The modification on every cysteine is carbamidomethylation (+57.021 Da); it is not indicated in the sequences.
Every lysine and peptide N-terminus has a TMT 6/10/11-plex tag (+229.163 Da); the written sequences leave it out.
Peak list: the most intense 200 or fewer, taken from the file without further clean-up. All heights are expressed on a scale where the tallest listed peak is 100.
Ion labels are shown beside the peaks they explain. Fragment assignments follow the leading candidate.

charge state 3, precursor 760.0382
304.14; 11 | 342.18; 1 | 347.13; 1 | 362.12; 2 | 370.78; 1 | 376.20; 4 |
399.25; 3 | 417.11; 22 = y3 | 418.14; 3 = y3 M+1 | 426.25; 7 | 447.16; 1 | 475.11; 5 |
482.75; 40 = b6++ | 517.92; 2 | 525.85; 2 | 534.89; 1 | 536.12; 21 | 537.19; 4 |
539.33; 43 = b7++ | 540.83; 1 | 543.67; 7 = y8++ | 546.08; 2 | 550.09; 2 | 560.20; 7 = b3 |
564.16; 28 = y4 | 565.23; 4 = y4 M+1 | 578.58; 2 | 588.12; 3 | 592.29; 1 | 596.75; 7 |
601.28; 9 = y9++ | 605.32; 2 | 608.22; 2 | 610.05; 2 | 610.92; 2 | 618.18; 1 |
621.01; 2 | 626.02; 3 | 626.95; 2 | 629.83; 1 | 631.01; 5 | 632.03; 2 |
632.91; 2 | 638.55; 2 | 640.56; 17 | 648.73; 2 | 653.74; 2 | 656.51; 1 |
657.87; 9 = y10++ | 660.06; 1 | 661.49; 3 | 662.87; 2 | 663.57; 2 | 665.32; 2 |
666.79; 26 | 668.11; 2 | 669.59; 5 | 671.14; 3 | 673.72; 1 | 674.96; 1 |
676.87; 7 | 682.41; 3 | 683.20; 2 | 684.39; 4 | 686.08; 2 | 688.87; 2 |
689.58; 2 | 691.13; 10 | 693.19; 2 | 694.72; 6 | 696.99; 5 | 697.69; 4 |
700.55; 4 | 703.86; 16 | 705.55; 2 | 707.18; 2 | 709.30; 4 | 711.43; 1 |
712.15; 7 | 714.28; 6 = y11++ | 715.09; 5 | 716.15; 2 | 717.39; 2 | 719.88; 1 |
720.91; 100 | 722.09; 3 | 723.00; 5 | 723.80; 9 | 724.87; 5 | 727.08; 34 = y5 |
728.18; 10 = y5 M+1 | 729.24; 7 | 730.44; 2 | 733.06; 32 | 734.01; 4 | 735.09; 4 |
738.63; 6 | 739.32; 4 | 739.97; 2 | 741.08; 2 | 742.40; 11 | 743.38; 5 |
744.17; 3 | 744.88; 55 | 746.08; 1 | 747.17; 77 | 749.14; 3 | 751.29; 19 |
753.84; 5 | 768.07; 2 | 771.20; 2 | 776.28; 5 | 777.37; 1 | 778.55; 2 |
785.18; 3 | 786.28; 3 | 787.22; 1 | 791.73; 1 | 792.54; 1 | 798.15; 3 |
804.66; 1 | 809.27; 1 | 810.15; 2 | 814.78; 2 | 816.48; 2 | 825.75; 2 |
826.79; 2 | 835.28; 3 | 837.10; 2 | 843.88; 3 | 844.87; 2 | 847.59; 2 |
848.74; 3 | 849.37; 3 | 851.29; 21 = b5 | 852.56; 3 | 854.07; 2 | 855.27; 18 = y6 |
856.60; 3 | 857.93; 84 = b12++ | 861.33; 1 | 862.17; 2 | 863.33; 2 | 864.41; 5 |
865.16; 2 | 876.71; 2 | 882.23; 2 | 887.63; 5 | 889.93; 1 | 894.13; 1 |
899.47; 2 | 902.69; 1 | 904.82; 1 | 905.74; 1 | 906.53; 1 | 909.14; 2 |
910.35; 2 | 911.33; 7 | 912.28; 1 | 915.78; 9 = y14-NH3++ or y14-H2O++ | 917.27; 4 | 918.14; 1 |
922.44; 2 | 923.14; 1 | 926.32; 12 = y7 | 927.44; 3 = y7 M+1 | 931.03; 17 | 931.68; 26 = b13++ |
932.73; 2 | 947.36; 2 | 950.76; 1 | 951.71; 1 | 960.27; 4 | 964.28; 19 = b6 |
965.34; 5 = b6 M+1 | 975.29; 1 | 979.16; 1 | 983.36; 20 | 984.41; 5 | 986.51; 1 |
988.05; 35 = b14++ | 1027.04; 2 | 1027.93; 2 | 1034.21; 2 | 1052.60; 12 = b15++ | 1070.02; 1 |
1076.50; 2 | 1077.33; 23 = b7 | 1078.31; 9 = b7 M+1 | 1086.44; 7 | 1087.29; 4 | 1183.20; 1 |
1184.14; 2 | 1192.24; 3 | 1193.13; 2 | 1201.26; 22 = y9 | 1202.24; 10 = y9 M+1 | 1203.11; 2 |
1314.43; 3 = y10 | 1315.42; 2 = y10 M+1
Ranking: {"SNEYQLIDCAQYFLER": "99%"}
Modified residues: only the fixed ones | Elemental formula: C98[13C]4H153N24[15N]O32S | Monoisotopic mass: 2277.0939 Da | Mass error: -0.5 ppm | Intensity explained: 39% | Protein match: Guanine nucleotide-binding protein G(olf) subunit alpha (Gnal, Q8CGK7) | Protein positions: 153-168 | Protein's organism: Mus musculus | Observed mass: 2277.093 Da | Stretches of unproven order: S1-E3, Y4-Q5

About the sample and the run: Taxon: Mus musculus. The protein sample was treated with trypsin for digestion. Peptides were fragmented with CID. Fragment m/z values are accurate only to about 0.5.